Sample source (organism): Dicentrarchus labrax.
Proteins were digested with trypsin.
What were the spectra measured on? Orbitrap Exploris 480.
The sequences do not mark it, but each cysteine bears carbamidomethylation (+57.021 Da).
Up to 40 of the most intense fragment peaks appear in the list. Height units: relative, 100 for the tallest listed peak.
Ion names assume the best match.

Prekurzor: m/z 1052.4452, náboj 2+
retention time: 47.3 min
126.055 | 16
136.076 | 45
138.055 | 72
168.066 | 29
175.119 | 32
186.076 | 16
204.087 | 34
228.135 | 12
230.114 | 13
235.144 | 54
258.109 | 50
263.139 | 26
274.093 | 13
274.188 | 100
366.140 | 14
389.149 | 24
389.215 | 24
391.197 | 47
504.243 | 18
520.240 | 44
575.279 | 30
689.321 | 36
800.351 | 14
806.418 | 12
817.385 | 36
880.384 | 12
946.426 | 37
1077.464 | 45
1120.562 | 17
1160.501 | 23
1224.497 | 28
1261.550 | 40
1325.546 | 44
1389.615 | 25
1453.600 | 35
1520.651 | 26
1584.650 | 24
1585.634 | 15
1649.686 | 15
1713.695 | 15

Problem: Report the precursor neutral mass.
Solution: A neutral mass of 2102.876 Da follows from (m/z − 1.00728) × 2.

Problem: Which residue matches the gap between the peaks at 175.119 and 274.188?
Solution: A gap of 99.069 fits valine (V), residue mass 99.068.

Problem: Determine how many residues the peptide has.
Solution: The peptide is 17 residues long.

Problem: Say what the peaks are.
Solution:
175.119 y(1) +R
274.188 y(2) +V
389.215 y(3) +D
504.243 y(4) +D
575.279 y(5) +A
689.321 y(6) +N
817.385 y(7) +Q
946.426 y(8) +E
1077.464 y(9) +M
1224.497 y(10) +M(ox)
1325.546 y(11) +T
1453.600 y(12) +Q
1584.650 y(13) +M
1713.695 y(14) +E
263.139 b(2) +YV
391.197 b(3) +Q
520.240 b(4) +E
880.384 b(7) +MQT
800.351 y(7)-NH3
1160.501 y(10)-CH4SO
1261.550 y(11)-CH4SO
1389.615 y(12)-CH4SO
1520.651 y(13)-CH4SO
1649.686 y(14)-CH4SO
235.144 a(2)
228.135 VQ internal
230.114 QT internal
258.109 QE internal
389.149 QEM internal
136.076 Imm-Y

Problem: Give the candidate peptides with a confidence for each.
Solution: YVQEMQTM(ox)MEQNADDVR - 98%

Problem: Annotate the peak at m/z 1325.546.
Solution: m/z 1325.546 is identified as y(11), representing the last 11 residues (TMMEQNADDVR), charge 1+.

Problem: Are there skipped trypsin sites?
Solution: No site was missed.

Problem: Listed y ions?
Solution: y1, y2, y3, y4, y5, y6, y7, y8, y9, y10, y11, y12, y13 and y14.

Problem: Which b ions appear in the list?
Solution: b2, b3, b4 and b7.